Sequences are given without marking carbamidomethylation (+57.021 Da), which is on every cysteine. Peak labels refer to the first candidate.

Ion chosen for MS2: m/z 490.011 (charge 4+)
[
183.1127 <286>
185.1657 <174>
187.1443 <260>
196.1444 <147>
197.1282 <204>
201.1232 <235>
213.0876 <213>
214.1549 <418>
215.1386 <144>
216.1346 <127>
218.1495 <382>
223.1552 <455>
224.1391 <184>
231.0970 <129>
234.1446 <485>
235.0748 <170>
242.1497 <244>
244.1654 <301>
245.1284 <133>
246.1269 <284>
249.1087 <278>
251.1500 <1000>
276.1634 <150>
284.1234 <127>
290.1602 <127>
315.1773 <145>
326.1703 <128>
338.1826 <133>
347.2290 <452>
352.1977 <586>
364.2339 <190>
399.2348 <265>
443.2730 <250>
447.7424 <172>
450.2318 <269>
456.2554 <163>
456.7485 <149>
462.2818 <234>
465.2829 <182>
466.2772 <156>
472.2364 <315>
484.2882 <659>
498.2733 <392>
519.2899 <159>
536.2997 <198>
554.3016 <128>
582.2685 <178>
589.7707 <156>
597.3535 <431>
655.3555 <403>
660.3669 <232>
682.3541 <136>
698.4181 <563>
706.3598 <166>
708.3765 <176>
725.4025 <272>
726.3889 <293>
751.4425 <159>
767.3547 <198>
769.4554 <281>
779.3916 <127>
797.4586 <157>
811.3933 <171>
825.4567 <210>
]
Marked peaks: [(234.14, "y2"), (347.23, "y3"), (484.29, "y4"), (698.42, "y6"), (769.46, "y7"), (315.18, "b3"), (443.27, "b4"), (655.36, "b6"), (726.39, "b7"), (825.46, "b8"), (456.75, "b9^2+"), (216.13, "y2-18"), (466.28, "y4-18"), (751.44, "y7-18"), (708.38, "b7-18"), (447.74, "b9-18^2+"), (797.46, "a8"), (284.12, "internal-PDA"), (338.18, "internal-HLS"), (352.20, "internal-TIH"), (364.23, "internal-IHL"), (465.28, "internal-TIHL")]
Top hit: TGRKPDAVSM[Oxidation]EATIHLSK (confidence 0.99)
Chemical formula: C82H141N25O28S
Backbone bonds with an ion: 11 of 17
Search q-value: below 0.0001
Source protein: Putative 60S ribosomal subunit protein L31 (LMXM_34_3280, E9B6K7)
Location: 77-94
Residues whose order the peaks leave open: T1-R3, P5-D6, M10-E11, T13-I14, S17-K18

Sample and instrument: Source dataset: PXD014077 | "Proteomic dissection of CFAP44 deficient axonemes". This sample is of Leishmania mexicana MHOM/GT/2001/U1103 origin. Recorded for this sample: strain: MHOM/GT/2001/U1103 Cas9 T7; material: flagellar skeletons (axonemes) of promastigotes; genotype: parental (Cas9 T7); extract: detergent- and salt-insoluble flagellar skeleton fraction. Proteins were digested with trypsin. Instrument: Q Exactive, HCD.